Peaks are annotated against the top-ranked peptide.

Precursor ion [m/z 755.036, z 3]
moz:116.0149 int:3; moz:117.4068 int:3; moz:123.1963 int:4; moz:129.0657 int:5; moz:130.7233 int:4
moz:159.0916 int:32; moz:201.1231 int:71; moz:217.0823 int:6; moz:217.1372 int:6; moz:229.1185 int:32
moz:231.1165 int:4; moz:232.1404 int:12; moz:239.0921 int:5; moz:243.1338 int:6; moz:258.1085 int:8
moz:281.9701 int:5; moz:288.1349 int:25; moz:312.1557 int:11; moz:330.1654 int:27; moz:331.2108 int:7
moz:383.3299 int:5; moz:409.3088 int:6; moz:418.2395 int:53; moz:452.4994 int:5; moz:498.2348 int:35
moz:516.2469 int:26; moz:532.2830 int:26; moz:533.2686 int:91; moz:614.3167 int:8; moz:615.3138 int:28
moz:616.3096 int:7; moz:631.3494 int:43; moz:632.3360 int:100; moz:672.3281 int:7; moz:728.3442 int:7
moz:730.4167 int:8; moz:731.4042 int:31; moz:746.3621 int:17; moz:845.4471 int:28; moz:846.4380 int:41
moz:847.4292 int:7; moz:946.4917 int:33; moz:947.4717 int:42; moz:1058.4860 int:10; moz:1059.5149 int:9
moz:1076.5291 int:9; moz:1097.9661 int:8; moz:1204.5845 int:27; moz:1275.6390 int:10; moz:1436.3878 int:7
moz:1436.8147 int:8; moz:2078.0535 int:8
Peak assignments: y2 = 232.1404 | y3 = 331.2108 | y4 = 418.2395 | y5 = 533.2686 | y6 = 632.3360 | y7 = 731.4042 | y8 = 846.4380 | y9 = 947.4717 | y10 = 1076.5291 | y12 = 1204.5845 | y13 = 1275.6390 | b2 = 229.1185 | b3 = 330.1654 | b4 = 516.2469 | b5 = 615.3138 | b6 = 746.3621 | b9 = 1059.5149 | y6-H2O = 614.3167 | b3-H2O = 312.1557 | b4-H2O = 498.2348 | b6-H2O = 728.3442 | a2 = 201.1231 | internal AG = 129.0657 | internal TD = 217.0823 | internal VM = 231.1165 | internal LE = 243.1338 | internal EAG = 258.1085 | internal TW = 288.1349 | immonium W = 159.0916
Candidates, best first:
1. DITWVMLEAGAETDVVN[Deamidated]SVGR (prob. 99%)
Intensity explained: 76% | Bond coverage: 16 of 20 | Organism: Homo sapiens | Order not fixed by the main ion series: D1-I2, L7-E8, G10-A11, G20-R21

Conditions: The origin of the sample is Homo sapiens. Enzymatic digestion was performed using trypsin. MS2 fragmentation method: HCD.